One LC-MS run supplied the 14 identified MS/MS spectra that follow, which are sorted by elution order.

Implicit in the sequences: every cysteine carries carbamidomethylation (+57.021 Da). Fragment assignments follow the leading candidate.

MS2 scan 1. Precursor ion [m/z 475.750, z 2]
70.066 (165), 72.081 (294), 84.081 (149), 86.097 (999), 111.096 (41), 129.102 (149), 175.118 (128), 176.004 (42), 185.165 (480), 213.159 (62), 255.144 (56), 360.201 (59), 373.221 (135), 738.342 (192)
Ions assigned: y1 at 175.118, y3 at 373.221, y6 at 738.342, b2 at 213.159, y2-NH3 at 255.144, a2 at 185.165, P immonium at 70.066, V immonium at 72.081, L/I immonium at 86.097
Proposed sequence: IVSYDTPR
Confidence: highly likely
Intensity explained: 85%
Precursor neutral mass: 949.485 Da

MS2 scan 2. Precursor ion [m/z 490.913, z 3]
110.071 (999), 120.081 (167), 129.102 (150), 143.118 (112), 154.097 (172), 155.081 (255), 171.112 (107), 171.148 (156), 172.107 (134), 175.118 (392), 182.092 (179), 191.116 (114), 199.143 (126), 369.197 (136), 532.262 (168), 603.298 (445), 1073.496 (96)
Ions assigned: y1 at 175.118, y3 at 369.197, y4 at 532.262, y5 at 603.298, y9 at 1073.496, b2-H2O at 182.092, a2 at 172.107, internal AV-CO at 143.118, internal AV at 171.112, internal VV-CO at 171.148, internal VV at 199.143, H immonium at 110.071, F immonium at 120.081
Proposed sequence: QAVVAFDHAYHGR
Confidence: highly likely
Intensity explained: 82%
Precursor neutral mass: 1469.717 Da

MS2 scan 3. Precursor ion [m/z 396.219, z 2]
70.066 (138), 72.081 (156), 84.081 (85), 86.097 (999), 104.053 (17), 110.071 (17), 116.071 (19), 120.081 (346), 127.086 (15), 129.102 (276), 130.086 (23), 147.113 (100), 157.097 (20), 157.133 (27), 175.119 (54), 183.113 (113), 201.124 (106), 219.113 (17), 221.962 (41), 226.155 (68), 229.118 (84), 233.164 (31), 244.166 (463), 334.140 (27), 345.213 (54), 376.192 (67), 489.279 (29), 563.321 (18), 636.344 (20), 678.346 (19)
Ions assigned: y1 at 147.113, y2 at 244.166, y3 at 345.213, y5 at 563.321, y6 at 678.346, b2 at 229.118, y1-H2O at 129.102, y1-NH3 at 130.086, y2-H2O at 226.155, a2 at 201.124, internal AF at 219.113, internal DAF at 334.140, P immonium at 70.066, K-NH3 immonium at 84.081, L/I immonium at 86.097, F immonium at 120.081
Proposed sequence: LDAFTPK
Confidence: almost certain
Intensity explained: 82%
Precursor neutral mass: 790.423 Da

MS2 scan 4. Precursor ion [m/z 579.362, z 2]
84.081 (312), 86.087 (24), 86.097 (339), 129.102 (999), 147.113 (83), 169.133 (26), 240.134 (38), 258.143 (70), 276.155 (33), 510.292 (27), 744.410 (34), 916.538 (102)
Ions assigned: y1 at 147.113, y2 at 276.155, y8 at 916.538, y1-H2O at 129.102, y2-H2O at 258.143, K-NH3 immonium at 84.081, L/I immonium at 86.097
Proposed sequence: LKEAITLIEK
Confidence: highly likely
Intensity explained: 93%
Precursor neutral mass: 1156.709 Da

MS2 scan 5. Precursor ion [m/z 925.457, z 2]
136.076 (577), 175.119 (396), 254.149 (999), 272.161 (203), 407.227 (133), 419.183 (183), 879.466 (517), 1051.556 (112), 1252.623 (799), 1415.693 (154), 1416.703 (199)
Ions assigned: y1 at 175.119, y7 at 879.466, y9 at 1051.556, y12 at 1252.623, y13 at 1415.693, b3 at 272.161, b3-H2O at 254.149, Y immonium at 136.076, y13 M+1 at 1416.703
Proposed sequence: GTIYYGGSATPIHIEDR
Confidence: highly likely
Intensity explained: 93%
Precursor neutral mass: 1848.899 Da

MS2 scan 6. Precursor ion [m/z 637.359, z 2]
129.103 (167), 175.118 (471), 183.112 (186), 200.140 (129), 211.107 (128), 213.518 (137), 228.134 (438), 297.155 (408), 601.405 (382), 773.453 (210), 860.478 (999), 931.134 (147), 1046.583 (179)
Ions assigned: y1 at 175.118, y5 at 601.405, y7 at 773.453, y8 at 860.478, y10 at 1046.583, b2 at 228.134, b2-NH3 at 211.107, b3-H2O at 297.155, a2 at 200.140
Proposed sequence: INSVSGDITVLR
Confidence: highly likely
Intensity explained: 84%
Precursor neutral mass: 1272.703 Da

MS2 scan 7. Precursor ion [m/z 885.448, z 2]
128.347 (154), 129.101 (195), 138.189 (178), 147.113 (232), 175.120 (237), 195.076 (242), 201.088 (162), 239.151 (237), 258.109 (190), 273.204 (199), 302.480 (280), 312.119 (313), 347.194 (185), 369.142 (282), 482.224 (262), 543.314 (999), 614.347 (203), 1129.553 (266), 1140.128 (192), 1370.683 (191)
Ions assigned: y1 at 147.113, y3 at 347.194, y5 at 543.314, y6 at 614.347, y11 at 1129.553, b2 at 258.109, y1-H2O at 129.101, b3-NH3 at 312.119, b4-NH3 at 369.142, b5-NH3 at 482.224, internal EA at 201.088
Proposed sequence: QEAGLAASVEAEAPVAEK
Confidence: highly likely
Intensity explained: 63%
Precursor neutral mass: 1768.881 Da

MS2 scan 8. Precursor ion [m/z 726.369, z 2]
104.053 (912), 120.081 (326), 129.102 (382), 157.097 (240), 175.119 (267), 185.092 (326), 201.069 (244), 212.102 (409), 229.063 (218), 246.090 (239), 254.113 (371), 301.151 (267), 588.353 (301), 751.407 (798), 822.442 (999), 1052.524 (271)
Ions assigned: y1 at 175.119, y7 at 751.407, y8 at 822.442, b2 at 246.090, b2-NH3 at 229.063, internal PS-CO at 157.097, internal PS at 185.092, internal NP at 212.102, M immonium at 104.053
Proposed sequence: MNPSSIAYAVTAAR
Confidence: highly likely
Intensity explained: 67%
Precursor neutral mass: 1450.723 Da

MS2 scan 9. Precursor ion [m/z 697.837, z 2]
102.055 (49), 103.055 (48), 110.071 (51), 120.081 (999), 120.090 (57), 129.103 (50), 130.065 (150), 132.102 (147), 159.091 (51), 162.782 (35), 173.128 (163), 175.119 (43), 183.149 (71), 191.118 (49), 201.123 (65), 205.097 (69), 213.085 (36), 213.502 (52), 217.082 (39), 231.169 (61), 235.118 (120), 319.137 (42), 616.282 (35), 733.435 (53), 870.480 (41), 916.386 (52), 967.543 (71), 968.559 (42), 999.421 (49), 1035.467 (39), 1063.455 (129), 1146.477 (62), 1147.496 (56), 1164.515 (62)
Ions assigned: y1 at 132.102, y2 at 231.169, b2 at 205.097, b3 at 319.137, b9 at 1063.455, b10 at 1164.515, a9 at 1035.467, internal TV-CO at 173.128, internal TV at 201.123, internal SE at 217.082, E immonium at 102.055, F immonium at 120.081, W immonium at 159.091
Proposed sequence: FGNADRWSETVI
Confidence: highly likely
Intensity explained: 61%
Precursor neutral mass: 1393.659 Da

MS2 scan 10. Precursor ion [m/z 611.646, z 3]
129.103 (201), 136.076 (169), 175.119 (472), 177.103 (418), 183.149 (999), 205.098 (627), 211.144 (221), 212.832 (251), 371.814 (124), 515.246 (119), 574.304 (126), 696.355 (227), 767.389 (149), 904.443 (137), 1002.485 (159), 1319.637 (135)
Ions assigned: y1 at 175.119, y6 at 696.355, y7 at 767.389, y8 at 904.443, y13 at 1319.637, b2 at 205.098, a2 at 177.103, internal PL-CO at 183.149, internal PL at 211.144, Y immonium at 136.076
Proposed sequence: FGVPLGFGGPHAGYMAVR
Confidence: highly likely
Intensity explained: 78%
Precursor neutral mass: 1831.916 Da

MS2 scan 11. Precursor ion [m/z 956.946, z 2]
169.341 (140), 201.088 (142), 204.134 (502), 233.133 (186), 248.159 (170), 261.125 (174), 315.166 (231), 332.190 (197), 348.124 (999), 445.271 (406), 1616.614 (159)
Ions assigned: y2 at 204.134, y3 at 332.190, y4 at 445.271, b2 at 201.088, b3 at 348.124, y3-NH3 at 315.166, internal M[Oxidation]L-CO at 233.133, internal M[Oxidation]L at 261.125
Proposed sequence: AEM[Oxidation]LYDDDADLSIIQGK
Confidence: highly likely
Intensity explained: 86%
Precursor neutral mass: 1911.877 Da

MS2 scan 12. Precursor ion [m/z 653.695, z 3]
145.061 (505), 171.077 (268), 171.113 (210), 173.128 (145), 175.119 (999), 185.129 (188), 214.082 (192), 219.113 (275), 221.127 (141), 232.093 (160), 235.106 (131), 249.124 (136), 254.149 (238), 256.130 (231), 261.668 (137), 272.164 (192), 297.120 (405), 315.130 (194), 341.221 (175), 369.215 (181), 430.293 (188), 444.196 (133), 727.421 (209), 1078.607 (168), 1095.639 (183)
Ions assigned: y1 at 175.119, y3 at 430.293, y6 at 727.421, y10 at 1095.639, b2 at 145.061, b3 at 232.093, y10-NH3 at 1078.607, b3-H2O at 214.082, b4-H2O at 315.130, internal GL at 171.113, internal AL at 185.129, internal FA at 219.113, internal TF-CO at 221.127, internal TF at 249.124, internal ALS-H2O at 254.149, internal PTG at 256.130, internal ALS at 272.164, internal LPTG at 369.215
Proposed sequence: SGSTFALSLPTGLPAEVRR
Confidence: highly likely
Intensity explained: 77%
Precursor neutral mass: 1958.063 Da

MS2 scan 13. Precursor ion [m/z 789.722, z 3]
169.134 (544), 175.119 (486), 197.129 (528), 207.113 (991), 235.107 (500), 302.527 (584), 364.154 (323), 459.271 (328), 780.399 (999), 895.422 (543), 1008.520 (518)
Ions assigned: y1 at 175.119, y4 at 459.271, y7 at 780.399, y8 at 895.422, y9 at 1008.520, b2 at 235.107, b3 at 364.154, a2 at 207.113, internal PV-CO at 169.134, internal PV at 197.129
Proposed sequence: AYELSLDGQDAPVIDGYTGVQR
Confidence: highly likely
Intensity explained: 91%
Precursor neutral mass: 2366.144 Da

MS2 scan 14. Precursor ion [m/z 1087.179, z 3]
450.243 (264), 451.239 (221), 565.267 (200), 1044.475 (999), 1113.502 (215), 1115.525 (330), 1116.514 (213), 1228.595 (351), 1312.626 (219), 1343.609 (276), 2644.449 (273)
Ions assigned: y4 at 450.243, y5 at 565.267, y10 at 1044.475, y11 at 1115.525, y12 at 1228.595, y13 at 1343.609, b11 at 1113.502, b13 at 1312.626
Proposed sequence: DAAASRPTDVEAQFAASDLDLAGGHVEDAFGR
Confidence: highly likely
Intensity explained: 80%
Precursor neutral mass: 3258.515 Da

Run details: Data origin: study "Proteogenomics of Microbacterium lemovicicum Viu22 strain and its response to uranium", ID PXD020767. The sample was obtained from Microbacterium sp. LEw-1055. Shotgun proteomics of the bacterium Microbacterium lemovicicum Viu22 exposed to 10 µM uranyl nitrate versus an untreated control, sampled at 30 min, 4 h and 24 h. Proteins were identified against a database derived from the strain's complete genome. Experimental condition: strain: Viu22. Proteins were subjected to digestion with trypsin. Tandem mass spectra were obtained on Q Exactive HF.